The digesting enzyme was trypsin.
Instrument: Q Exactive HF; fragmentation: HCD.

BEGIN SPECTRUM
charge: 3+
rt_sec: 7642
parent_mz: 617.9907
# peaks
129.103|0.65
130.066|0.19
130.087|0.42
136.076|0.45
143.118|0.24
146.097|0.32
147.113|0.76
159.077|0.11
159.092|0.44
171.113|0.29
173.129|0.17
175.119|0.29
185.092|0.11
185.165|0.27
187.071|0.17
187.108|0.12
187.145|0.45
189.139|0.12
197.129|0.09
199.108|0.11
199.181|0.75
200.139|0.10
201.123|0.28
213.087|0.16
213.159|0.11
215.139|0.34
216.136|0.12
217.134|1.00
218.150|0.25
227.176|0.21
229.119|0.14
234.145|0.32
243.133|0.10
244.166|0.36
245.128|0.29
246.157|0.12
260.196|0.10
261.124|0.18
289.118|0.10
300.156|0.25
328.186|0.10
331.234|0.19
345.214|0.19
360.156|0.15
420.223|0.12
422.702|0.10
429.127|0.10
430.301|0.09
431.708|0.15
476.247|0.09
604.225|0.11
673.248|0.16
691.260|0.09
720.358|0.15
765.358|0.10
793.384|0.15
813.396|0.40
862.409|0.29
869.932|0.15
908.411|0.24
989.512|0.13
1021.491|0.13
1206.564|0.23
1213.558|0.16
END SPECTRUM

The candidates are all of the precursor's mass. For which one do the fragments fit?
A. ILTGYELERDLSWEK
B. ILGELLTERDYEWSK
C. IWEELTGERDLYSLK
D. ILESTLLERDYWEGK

Choose B, ILGELLTERDYEWSK.

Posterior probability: 99%
Peak annotations: 147.113 y1; 199.181 a2; 129.103 y1-H2O; 136.076 imm(Y); 159.092 imm(W); 130.087 y1-NH3; 813.396 y13++; 234.145 y2; 300.156 int LGE; 227.176 b2; 1213.558 y9; 720.358 y11++; 869.932 y14++; 420.223 y3; 216.136 y2-H2O